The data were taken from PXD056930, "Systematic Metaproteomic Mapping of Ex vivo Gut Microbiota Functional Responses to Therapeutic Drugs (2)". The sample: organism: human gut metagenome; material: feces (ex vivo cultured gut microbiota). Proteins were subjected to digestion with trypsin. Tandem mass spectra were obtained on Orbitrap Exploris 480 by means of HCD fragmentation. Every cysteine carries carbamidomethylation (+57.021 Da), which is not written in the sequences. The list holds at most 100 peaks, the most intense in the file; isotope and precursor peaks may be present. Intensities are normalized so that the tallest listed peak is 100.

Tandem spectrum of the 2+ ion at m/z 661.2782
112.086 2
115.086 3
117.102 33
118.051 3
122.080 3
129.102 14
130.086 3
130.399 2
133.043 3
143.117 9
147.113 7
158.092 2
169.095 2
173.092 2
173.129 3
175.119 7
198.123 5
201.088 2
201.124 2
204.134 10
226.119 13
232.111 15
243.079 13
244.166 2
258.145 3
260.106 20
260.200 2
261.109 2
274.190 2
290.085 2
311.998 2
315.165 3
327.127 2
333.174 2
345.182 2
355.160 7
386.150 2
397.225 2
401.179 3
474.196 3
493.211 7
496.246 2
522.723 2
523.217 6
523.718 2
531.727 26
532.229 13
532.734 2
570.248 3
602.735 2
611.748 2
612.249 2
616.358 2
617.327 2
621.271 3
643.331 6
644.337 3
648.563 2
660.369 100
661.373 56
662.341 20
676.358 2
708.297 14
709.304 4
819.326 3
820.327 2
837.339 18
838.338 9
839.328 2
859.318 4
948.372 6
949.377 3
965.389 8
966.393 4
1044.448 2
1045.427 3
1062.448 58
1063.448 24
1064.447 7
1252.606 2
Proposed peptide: VCPQESQCEGK (confidence 99%)
Modifications: only the fixed ones
Calculated mass: 1320.5438 Da
Precursor mass error: -1.5 ppm
Matched intensity: 53%
Cleavages seen: 10 of 10
Assigned peaks: 129.102 y1-H2O, 130.086 y1-NH3, 133.043 immonium C(cam), 147.113 y1, 198.123 int(PQ-CO), 204.134 y2, 226.119 int(PQ), 232.111 a2, 260.106 b2, 261.109 b2 iso1, 315.165 y3-H2O, 333.174 y3, 355.160 int(PQE), 386.150 int(CPQ), 474.196 y8-H2O²⁺, 493.211 y4, 522.723 y9-H2O²⁺, 523.217 y9-NH3²⁺, 523.718 y9-NH3²⁺ iso1, 531.727 y9²⁺, 532.229 y9²⁺ iso1, 532.734 y9²⁺ iso2, 570.248 int(PQESQ), 602.735 y10-H2O²⁺, 611.748 y10²⁺, 612.249 y10²⁺ iso1, 621.271 y5, 708.297 y6, 709.304 y6 iso1, 819.326 y7-H2O, 820.327 y7-H2O iso1, 837.339 y7, 838.338 y7 iso1, 948.372 y8-NH3, 949.377 y8-NH3 iso1, 965.389 y8, 966.393 y8 iso1, 1044.448 y9-H2O, 1045.427 y9-NH3, 1062.448 y9, 1063.448 y9 iso1, 1064.447 y9 iso2